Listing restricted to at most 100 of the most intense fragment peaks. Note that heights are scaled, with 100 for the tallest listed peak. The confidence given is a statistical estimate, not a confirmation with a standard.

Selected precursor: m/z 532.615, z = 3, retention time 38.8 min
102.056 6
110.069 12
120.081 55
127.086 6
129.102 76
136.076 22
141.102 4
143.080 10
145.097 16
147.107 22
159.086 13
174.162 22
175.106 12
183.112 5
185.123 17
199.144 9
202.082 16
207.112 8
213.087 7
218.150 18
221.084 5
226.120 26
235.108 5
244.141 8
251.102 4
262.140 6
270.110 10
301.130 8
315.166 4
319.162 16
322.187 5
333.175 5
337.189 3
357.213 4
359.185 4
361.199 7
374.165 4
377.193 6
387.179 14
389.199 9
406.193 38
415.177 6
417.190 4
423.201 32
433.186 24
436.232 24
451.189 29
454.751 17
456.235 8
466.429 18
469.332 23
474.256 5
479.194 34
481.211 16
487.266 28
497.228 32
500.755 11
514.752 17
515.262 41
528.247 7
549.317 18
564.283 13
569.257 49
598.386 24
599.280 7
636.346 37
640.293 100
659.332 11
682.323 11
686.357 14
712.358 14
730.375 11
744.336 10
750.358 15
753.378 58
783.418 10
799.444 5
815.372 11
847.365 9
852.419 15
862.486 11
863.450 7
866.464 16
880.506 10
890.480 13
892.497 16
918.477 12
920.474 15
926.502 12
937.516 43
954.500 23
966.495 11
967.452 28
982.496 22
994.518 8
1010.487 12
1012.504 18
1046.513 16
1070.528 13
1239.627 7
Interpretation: ATAISSAGALIAYSGDK - high
Modifications: none; Monoisotopic mass: 1594.8203 Da; Intensity explained: 30%; Bond coverage: 10 of 16; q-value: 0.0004
Annotated peaks: 129.102: y1-H2O, 136.076: imm. Y, 145.097: a2, 226.120: b3-H2O, 262.140: y2, 319.162: y3, 357.213: b4, 377.193: y7++, 406.193: y4, 569.257: y5, 640.293: y6, 659.332: b8, 712.358: b9-H2O, 730.375: b9, 753.378: y7, 866.464: y8, 920.474: y9-NH3, 994.518: y10, 1239.627: y13
Another precursor seems to contribute: NLYHSEAFSINFR/3 at m/z 533.26, with 322.187: y2, 436.232: y3, 549.317: y4, 636.346: y5, 744.336: b6, 783.418: y6, 815.372: b7, 1070.528: y9

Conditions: Digest: trypsin.